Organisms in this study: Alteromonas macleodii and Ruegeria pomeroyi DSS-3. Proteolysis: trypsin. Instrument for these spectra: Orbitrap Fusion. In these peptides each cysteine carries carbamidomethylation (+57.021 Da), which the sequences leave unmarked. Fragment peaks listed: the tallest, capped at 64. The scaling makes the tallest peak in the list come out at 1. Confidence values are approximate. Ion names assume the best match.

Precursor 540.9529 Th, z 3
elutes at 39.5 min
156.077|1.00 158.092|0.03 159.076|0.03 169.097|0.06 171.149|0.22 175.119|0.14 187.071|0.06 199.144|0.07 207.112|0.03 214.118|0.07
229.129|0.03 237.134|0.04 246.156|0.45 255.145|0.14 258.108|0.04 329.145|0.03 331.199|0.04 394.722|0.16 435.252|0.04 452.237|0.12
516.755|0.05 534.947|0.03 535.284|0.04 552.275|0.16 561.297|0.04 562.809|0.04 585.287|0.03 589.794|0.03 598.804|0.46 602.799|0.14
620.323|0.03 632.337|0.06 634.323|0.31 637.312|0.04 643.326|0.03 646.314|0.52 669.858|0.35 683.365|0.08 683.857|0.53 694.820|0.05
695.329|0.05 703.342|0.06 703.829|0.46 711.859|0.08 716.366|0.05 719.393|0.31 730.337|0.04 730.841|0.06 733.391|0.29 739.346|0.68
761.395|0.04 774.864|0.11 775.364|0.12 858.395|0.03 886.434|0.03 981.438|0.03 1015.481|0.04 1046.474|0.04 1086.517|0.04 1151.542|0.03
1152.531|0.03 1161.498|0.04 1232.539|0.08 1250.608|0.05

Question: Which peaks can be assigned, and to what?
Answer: 156.077 [y(1) +H] | 255.145 [y(2) +V] | 711.859 [y(13)++] | 761.395 [y(14)++ +V] | 199.144 [b(2) +VV] | 435.252 [b(8)++] | 598.804 [b(11)++ +PDD] | 634.323 [b(12)++ +A] | 683.857 [b(13)++ +V] | 733.391 [b(14)++ +V] | 237.134 [y(2)-H2O] | 703.342 [y(13)-NH3++] | 589.794 [b(11)-H2O++] | 1250.608 [b(12)-NH3] | 171.149 [a(2)] | 534.947 [p-H2O+++] | 535.284 [p-H2O+++ M+1]

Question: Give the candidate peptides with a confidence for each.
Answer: VVSSSRPRPDDAVVH
P(correct): 0.99
Lower-ranked matches: n/a
Likely co-fragmented peptide: AAADSTAEDRASVEAR (3+), giving 175.119 [y(1)] | 214.118 [b(3)] | 246.156 [y(2)] | 329.145 [b(4)] | 561.297 [y(5)] | 632.337 [y(6)]